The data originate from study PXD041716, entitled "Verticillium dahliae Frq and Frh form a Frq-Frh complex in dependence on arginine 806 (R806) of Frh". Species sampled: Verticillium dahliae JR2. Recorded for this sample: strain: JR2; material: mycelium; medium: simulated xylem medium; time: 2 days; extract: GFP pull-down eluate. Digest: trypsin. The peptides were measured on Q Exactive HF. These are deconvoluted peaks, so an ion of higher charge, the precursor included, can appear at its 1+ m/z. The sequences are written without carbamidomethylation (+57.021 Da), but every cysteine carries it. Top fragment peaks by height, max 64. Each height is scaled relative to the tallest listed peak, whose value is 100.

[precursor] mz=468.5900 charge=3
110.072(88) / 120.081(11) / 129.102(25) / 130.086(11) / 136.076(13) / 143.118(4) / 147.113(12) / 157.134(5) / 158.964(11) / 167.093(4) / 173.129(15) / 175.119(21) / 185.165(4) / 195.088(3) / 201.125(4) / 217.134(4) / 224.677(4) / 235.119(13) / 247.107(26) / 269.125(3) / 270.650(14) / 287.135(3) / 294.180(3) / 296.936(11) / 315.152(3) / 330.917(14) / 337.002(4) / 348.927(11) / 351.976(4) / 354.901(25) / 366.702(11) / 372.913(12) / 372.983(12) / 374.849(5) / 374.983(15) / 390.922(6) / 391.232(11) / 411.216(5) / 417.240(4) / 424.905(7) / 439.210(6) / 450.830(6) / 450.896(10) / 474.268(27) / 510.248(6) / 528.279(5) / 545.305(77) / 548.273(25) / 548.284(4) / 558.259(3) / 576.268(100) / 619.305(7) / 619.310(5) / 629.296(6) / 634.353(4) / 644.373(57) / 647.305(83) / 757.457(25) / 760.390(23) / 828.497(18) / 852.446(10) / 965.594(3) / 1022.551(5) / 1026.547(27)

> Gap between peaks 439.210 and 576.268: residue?
The residue mass of histidine (H) is 137.059, which matches the gap of 137.058.

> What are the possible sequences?
HPFGHALVAGIER
Match confidence: very high, 99%

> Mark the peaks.
imm(H) 110.072
imm(F) 120.081
GH-28 internal 167.093
y1 175.119
GH internal 195.088
b2 235.119
y2-17 287.135
b6-18^2 315.152
a4 411.216
b4 439.210
y4 474.268
PFGHA internal 510.248
y5-17 528.279
y5 545.305
a5 548.273
b5-18 558.259
b5 576.268
a6 619.310
b6-18 629.296
y6 644.373
b6 647.305
y7 757.457
b7 760.390
y8 828.497

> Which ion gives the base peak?
m/z 576.268 is labelled b5, which refers to the first 5 residues (HPFGH), charge 1+.